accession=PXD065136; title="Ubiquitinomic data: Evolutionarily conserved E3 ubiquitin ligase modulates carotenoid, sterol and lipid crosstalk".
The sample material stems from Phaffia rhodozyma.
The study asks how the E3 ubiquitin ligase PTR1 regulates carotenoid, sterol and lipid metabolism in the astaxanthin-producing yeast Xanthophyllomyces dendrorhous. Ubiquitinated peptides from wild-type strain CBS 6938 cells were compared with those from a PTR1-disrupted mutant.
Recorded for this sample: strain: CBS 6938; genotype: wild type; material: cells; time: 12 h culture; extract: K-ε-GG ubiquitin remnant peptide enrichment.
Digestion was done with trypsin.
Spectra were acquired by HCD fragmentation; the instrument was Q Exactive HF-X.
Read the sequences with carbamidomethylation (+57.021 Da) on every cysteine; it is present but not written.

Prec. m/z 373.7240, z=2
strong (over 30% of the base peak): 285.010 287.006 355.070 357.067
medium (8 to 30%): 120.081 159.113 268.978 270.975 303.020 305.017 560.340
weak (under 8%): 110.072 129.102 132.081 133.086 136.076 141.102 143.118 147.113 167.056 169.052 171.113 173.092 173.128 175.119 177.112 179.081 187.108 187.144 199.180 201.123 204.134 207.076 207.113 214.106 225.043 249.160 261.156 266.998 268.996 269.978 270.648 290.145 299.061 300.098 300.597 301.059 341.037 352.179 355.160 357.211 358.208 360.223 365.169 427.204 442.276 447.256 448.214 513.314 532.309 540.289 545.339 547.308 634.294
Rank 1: SVLSVGGK (90%)
Elemental formula: C32H59N9O11; Monoisotopic mass: 745.4334 Da; Precursor error: +0.1 ppm; Matched intensity: 8%; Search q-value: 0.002; Organism: Phaffia rhodozyma
Explained peaks: [(129.102, "y1-18"), (147.113, "y1"), (159.113, "a2"), (187.108, "b2"), (204.134, "y2"), (261.156, "y3"), (360.223, "y4"), (447.256, "y5"), (560.340, "y6")]